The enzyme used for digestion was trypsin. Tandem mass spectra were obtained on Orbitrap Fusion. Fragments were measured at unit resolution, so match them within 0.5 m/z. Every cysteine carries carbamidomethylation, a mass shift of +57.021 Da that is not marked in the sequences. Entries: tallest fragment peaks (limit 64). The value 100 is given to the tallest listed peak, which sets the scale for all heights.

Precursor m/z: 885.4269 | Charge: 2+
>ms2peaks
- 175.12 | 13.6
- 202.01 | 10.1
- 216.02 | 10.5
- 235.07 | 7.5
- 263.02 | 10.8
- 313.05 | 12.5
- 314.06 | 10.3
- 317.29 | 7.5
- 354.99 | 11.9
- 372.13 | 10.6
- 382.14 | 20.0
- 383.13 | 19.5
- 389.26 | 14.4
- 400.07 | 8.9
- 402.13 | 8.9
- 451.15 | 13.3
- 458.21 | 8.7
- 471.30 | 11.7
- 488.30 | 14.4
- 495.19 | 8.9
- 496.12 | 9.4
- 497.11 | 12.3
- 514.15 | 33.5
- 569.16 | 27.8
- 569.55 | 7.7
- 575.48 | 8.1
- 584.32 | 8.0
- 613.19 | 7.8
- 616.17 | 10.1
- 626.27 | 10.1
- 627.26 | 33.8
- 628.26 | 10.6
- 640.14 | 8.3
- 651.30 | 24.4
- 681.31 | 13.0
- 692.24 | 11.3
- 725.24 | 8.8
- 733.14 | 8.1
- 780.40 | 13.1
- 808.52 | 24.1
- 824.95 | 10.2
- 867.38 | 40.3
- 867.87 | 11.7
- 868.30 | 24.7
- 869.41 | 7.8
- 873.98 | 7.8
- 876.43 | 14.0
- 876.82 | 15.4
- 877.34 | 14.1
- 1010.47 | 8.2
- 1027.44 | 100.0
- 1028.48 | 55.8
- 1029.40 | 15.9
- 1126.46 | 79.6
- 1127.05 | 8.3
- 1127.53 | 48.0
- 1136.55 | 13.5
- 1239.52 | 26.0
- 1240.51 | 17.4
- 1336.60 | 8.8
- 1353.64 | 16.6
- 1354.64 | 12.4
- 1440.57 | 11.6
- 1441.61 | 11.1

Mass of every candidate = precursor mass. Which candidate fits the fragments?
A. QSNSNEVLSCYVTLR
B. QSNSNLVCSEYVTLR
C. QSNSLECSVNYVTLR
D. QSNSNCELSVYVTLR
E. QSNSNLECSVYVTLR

The answer is B. Matched b and y ions per candidate: 8 for A, 13 for B, 8 for C, 8 for D and 9 for E.

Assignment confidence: high, 99%
What each peak is: 175.12: y1, 216.02: b2, 313.05: b3-17, 372.13: y3-17, 389.26: y3, 400.07: b4-17, 471.30: y4-17, 488.30: y4, 514.15: b5-17 or y8^2, 616.17: a6, 626.27: b6-18, 627.26: b6-17, 628.26: b6-17+i, 651.30: y5, 725.24: b7-18, 780.40: y6, 867.38: y7, 876.43: prec-18^2, 1027.44: y8, 1028.48: y8+i, 1126.46: y9, 1239.52: y10, 1240.51: y10+i, 1336.60: y11-17, 1353.64: y11, 1354.64: y11+i, 1440.57: y12, 1441.61: y12+i